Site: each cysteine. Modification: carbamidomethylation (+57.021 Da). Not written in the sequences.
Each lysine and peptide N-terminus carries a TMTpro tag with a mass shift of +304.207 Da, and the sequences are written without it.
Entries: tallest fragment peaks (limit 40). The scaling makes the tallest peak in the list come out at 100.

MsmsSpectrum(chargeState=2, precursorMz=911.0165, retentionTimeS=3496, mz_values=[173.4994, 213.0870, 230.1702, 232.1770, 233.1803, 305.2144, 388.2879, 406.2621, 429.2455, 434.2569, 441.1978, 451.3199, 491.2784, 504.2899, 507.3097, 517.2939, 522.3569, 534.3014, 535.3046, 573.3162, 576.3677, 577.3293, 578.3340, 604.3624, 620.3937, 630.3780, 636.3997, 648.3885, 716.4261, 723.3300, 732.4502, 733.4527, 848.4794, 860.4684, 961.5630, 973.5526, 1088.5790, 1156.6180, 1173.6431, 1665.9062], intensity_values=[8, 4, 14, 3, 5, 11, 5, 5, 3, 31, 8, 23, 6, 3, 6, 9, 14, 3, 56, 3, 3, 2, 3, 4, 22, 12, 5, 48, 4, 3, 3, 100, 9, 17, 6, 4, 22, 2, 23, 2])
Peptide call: ETIPDIDPNAK
Probability correct: 99%
Molecular formula: C68[13C]14H135N15[15N]4O26; Precursor mass error: +0.4 ppm; Explained intensity: 86%; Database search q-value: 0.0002; Precursor neutral mass: 1820.018 Da; Stretches of unproven order: P4-D5
Labelled peaks:
m/z 451.3199: y1
m/z 522.3569: y2
m/z 636.3997: y3
m/z 733.4527: y4
m/z 848.4794: y5
m/z 961.5630: y6
m/z 1173.6431: y8
m/z 434.2569: b1
m/z 535.3046: b2
m/z 648.3885: b3
m/z 860.4684: b5
m/z 973.5526: b6
m/z 1088.5790: b7
m/z 716.4261: y4-NH3
m/z 1156.6180: y8-NH3
m/z 517.2939: b2-H2O
m/z 630.3780: b3-H2O
m/z 406.2621: a1
m/z 507.3097: a2
m/z 620.3937: a3
m/z 213.0870: internal PD
m/z 441.1978: internal PDID
m/z 305.2144: cleaved tag

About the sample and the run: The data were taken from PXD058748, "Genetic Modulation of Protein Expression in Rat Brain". The sample was obtained from Rattus norvegicus. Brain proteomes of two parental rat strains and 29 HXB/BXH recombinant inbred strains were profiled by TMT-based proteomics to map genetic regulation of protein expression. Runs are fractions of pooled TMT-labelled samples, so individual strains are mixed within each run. Enzyme: trypsin. The peptide ions were fragmented by HCD; the mass spectrometer was Orbitrap Fusion.